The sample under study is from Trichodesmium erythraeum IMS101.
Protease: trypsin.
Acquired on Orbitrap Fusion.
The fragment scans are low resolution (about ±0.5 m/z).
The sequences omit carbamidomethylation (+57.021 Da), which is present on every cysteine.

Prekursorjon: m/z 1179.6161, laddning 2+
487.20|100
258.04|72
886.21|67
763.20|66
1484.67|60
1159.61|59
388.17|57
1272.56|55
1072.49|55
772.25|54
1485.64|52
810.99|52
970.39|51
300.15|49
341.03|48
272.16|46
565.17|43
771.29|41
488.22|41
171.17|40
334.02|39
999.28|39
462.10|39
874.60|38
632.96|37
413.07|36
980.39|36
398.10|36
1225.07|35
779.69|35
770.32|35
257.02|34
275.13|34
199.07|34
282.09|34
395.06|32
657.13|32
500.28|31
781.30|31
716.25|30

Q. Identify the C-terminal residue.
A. Lysine (K)

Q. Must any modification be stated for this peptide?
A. Yes, namely oxidation on M6.

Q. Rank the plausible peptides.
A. VVTIGM[Oxidation]EQPDISTEQNIVIQK
ID confidence: 0.99

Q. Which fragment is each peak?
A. a2 = 171.17; b2 = 199.07; y2-H2O = 257.02; a3 = 272.16; y2 = 275.13; b3-H2O = 282.09; b3 = 300.15; y3 = 388.17; b4 = 413.07; y4 = 487.20; y4 isotope = 488.22; y9 = 1072.49; y10 = 1159.61; y11 = 1272.56; y13 = 1484.67; y13 isotope = 1485.64

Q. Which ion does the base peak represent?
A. It is y4 at m/z 487.20: the last 4 residues (VIQK), charge 1+.

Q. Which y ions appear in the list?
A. y2, y3, y4, y9, y10, y11 and y13.

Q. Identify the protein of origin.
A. Gas vesicle protein GvpN (Tery_2329, Q112M3), residues 188 to 208.